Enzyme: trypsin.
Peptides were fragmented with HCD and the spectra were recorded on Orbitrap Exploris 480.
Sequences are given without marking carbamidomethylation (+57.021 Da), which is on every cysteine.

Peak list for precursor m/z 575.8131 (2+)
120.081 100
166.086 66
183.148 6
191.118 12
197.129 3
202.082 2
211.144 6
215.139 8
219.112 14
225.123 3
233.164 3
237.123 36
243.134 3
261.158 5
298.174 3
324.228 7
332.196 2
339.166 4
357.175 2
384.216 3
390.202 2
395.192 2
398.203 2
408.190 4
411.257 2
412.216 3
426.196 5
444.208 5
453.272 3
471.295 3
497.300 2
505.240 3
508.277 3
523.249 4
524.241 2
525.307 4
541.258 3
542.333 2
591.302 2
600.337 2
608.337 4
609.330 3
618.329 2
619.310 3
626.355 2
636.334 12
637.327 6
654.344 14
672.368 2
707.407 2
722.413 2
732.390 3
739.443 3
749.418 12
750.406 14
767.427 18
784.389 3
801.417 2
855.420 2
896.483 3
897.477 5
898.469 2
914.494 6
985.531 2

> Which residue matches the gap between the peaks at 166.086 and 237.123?
The distance between the peaks is 71.037, which fits the residue mass of alanine (A), 71.037.

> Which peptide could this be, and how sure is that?
#1 ELNSPILFAF (99%)

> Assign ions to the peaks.
120.081: F immonium, 166.086: y1+, 237.123: y2+, 767.427: b7+, 219.112: y2-H2O+, 654.344: b6+, 750.406: b7-NH3+, 749.418: b7-H2O+, 636.334: b6-H2O+, 215.139: a2+, 324.228: internal-PIL, 183.148: internal-PI-CO, 914.494: b8+, 211.144: internal-PI, 261.158: internal-LF, 426.196: b4-H2O+, 444.208: b4+, 523.249: b5-H2O+, 339.166: b3-H2O+, 233.164: internal-LF-CO, 243.134: b2+, 471.295: internal-PILF, 412.216: internal-LNSP, 541.258: b5+, 225.123: b2-H2O+, 298.174: internal-SPI, 896.483: b8-H2O+, 411.257: internal-SPIL, 332.196: internal-LFA, 202.082: internal-NS, 357.175: b3+, 985.531: b9+, 542.333: internal-PILFA, 707.407: y6+

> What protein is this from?
Adhesion G protein-coupled receptor E5 (ADGRE5, P48960), residues 457 to 466.

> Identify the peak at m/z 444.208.
Ion: b4+. m/z: 444.208. Corresponds to the first 4 residues (ELNS), charge 1+.